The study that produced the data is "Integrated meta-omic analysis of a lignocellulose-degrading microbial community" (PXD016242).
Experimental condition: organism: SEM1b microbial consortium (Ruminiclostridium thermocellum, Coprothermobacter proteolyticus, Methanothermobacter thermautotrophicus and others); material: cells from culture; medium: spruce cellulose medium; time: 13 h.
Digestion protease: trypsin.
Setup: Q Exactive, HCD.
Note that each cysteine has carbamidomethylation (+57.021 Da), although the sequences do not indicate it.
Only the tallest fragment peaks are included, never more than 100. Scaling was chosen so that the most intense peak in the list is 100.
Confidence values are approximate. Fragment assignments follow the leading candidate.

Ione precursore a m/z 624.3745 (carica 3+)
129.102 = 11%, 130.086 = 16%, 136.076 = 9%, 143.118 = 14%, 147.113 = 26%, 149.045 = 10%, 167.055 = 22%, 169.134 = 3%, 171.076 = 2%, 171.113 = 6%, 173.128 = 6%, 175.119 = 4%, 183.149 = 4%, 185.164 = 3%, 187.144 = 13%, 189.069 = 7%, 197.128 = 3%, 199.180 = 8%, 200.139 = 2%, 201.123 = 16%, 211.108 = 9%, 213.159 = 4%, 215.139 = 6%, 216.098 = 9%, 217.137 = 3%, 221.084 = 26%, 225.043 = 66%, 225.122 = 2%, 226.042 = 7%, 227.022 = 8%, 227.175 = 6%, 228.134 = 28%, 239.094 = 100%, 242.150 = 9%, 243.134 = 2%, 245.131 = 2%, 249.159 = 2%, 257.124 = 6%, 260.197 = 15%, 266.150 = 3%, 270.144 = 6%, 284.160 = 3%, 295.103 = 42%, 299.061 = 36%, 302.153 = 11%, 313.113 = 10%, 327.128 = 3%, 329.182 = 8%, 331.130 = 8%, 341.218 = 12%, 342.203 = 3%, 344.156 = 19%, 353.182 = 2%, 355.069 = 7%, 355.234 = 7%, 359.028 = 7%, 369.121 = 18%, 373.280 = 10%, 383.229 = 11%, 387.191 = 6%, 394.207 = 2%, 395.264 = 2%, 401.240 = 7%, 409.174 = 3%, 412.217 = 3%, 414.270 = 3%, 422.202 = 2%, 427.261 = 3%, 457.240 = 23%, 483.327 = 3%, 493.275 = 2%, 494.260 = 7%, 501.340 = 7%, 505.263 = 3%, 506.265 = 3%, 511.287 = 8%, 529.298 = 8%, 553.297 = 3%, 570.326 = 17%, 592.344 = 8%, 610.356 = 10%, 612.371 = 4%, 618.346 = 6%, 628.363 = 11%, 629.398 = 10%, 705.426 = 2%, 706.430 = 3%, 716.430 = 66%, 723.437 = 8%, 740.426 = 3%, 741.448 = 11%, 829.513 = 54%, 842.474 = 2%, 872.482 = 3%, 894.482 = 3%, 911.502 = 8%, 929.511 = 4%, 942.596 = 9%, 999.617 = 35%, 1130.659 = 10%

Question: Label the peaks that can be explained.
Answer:
y1 +K	147.11
y2 +I	260.20
y3 +L	373.28
y3(2+)	187.14
y4 +Q	501.34
y5 +Q	629.40
y6 +S	716.43
y7 +I	829.51
y8 +I	942.60
y9 +G	999.62
y10 +M	1130.66
b2 +VQ	228.13
b3 +L	341.22
b5 +ST	529.30
b6 +V	628.36
b7 +L	741.45
b8 +M	872.48
b9 +G	929.51
y1-H2O	129.10
y1-NH3	130.09
y4-H2O	483.33
y5-NH3	612.37
b2-NH3	211.11
b5-H2O	511.29
b6-H2O	610.36
b7-H2O	723.44
b9-H2O	911.50
a2	200.14
internal-LMG	302.15
internal-QLS	329.18
internal-SQQ	344.16
internal-QLI	355.23
internal-LSTV	401.24
internal-ISQQ	457.24

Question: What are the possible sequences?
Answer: VQLSTVLMGIISQQLIK
How sure: 99%

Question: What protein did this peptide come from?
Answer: Twitching motility protein (Cthe_1106, A3DEF9, Acetivibrio thermocellus), residues 254 to 270.

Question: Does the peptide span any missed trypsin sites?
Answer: No missed sites.

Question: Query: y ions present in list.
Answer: y1, y2, y3, y4, y5, y6, y7, y8, y9 and y10.